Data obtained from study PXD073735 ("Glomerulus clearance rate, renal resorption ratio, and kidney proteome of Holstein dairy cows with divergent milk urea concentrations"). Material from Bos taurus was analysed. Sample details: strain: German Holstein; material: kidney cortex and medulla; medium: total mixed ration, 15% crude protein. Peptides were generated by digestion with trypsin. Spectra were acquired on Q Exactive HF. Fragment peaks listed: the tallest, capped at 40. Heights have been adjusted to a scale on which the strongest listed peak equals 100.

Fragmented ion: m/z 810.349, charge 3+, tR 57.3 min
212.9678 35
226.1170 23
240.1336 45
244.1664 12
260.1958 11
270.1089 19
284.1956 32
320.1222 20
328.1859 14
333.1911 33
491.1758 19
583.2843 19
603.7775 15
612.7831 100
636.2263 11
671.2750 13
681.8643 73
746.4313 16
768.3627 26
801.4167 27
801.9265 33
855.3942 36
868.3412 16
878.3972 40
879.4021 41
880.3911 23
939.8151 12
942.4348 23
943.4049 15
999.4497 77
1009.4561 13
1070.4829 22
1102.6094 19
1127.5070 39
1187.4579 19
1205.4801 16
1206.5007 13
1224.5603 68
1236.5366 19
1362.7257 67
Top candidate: QYDTYGSAGFDPGAGSSGQSYWK
Confidence in the match: 90%
Mods: none
Formula: C108H145N27O38
Monoisotopic mass: 2428.0244 Da
Share of listed intensity explained: 50%
Bonds covered: 9 of 22
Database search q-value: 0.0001
Protein match: DnaJ homolog subfamily A member 3, mitochondrial (DNAJA3, A0AAA9U0R9)
Location: 153-175
Organism: Bos taurus
Observed mass: 2428.025 Da
Order not shown by the fragments: Q1-D11, G18-Q19, S20-Y21, W22-K23
Assigned peaks:
226.1170  int. PGA
270.1089  int. DPG
320.1222  int. GFD
333.1911  y2
491.1758  b4-NH3
583.2843  y4
603.7775  y12-H2O 2+
612.7831  y12 2+
768.3627  y6
855.3942  y7
868.3412  b8-H2O
942.4348  y8
999.4497  y9
1070.4829  y10
1127.5070  y11
1187.4579  b11-H2O
1205.4801  b11
1224.5603  y12